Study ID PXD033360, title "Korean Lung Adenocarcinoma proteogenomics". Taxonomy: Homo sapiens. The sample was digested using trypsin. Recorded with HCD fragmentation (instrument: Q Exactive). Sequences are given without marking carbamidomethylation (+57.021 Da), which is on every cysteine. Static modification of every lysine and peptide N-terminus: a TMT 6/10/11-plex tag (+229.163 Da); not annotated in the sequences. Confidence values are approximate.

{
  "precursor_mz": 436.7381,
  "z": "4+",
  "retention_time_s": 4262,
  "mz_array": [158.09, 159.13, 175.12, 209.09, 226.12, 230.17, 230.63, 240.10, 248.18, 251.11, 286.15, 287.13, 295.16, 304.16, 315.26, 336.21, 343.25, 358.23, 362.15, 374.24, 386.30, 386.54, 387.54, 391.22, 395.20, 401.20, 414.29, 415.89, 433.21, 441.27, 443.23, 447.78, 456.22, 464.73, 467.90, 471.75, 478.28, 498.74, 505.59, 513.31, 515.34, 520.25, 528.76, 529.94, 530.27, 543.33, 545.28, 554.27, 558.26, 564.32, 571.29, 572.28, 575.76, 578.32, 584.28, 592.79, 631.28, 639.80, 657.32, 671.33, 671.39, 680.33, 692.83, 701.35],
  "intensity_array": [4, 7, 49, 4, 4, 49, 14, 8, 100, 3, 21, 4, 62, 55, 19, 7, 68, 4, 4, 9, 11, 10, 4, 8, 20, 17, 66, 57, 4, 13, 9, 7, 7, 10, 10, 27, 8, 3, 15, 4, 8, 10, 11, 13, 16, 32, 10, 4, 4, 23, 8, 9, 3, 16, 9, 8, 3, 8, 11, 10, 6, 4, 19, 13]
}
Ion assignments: 158.09 = y1-NH3, 175.12 = y1, 230.17 = cleaved tag, 230.63 = y3 2+, 286.15 = y2-H2O, 287.13 = y2-NH3, 295.16 = y4 2+, 304.16 = y2, 315.26 = a1, 343.25 = b1, 386.30 = a2, 395.20 = y6 2+, 401.20 = y9 3+, 414.29 = b2, 443.23 = y3-NH3, 464.73 = y7-NH3 2+, 467.90 = y11 3+, 478.28 = b6 2+, 515.34 = a3, 528.76 = y8-NH3 2+, 543.33 = b3, 571.29 = y4-H2O, 572.28 = y4-NH3, 578.32 = b8 2+, 592.79 = y9-NH3 2+, 671.39 = b4, 692.83 = y11-NH3 2+, 701.35 = y11 2+
Interpretation: LAEQQRAEERER [confident, 99%]
Calculated mass: 1742.9226 Da; Precursor mass error: +0.4 ppm; Bond coverage: 9 of 11; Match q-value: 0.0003; Protein: Plectin (PLEC, Q15149); Protein's organism: Homo sapiens